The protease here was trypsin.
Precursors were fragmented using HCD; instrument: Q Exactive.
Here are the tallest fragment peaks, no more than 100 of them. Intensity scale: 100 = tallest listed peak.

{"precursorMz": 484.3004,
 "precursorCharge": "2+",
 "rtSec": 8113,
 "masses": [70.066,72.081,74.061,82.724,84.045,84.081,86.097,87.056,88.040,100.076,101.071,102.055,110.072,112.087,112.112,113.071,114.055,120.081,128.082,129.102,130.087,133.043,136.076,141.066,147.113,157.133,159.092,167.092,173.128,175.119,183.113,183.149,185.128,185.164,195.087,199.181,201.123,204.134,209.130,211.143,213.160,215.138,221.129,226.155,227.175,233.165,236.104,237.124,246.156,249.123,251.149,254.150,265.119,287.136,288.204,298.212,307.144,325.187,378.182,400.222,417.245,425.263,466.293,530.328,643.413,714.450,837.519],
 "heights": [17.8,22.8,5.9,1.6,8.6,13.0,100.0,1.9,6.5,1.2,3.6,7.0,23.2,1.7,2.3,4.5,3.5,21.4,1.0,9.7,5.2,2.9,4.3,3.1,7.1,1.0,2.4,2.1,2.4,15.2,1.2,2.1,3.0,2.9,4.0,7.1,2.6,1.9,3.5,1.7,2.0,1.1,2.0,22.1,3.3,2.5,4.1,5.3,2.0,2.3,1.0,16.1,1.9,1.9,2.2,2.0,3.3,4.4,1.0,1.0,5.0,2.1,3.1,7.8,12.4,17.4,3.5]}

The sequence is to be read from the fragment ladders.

The precursor is at m/z 484.3004, its charge is 2+, and its neutral mass is 966.586 Da.

y ladder as read from the C-terminus, with water plus a proton (19.018) as the base:
y1 175.119: +156.101 = R
y3 417.245: +242.126 = perhaps E + L/I, or K + N (order unknown)
y4 530.328: +113.083 = L/I
y5 643.413: +113.085 = L/I
y6 714.450: +71.037 = A
What is left from the last y ion to MH+: 253.14 = perhaps P + R (order unknown)

b fragments, read from the N-terminus, starting with one proton (1.007):
b1 141.066: +140.059 = N with the terminal +26.02
b2 254.150: +113.084 = L/I
b3 325.187: +71.037 = A

Combined: [+26.0157]-NLALL[242.126]R. These steps give only the mass of each gap. L = Leu or Ile.

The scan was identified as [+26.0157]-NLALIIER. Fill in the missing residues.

IE accounts for the 242.126 gap (calc. 242.127).
Peptide mass: 966.586 Da (calculated).

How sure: very likely, 85%
Marked peaks: [(84.045, "imm E-H2O"), (86.097, "imm L/I"), (87.056, "imm N"), (102.055, "imm E"), (112.087, "imm R-NH3"), (113.071, "a1"), (141.066, "b1"), (157.133, "internal-LA-CO"), (175.119, "y1"), (185.128, "internal-LA"), (199.181, "internal-LI-CO"), (226.155, "a2"), (227.175, "internal-LI"), (237.124, "b2-NH3"), (254.150, "b2"), (287.136, "y2-NH3"), (298.212, "internal-LAL"), (325.187, "b3"), (400.222, "y3-NH3"), (417.245, "y3"), (530.328, "y4"), (643.413, "y5"), (714.450, "y6")]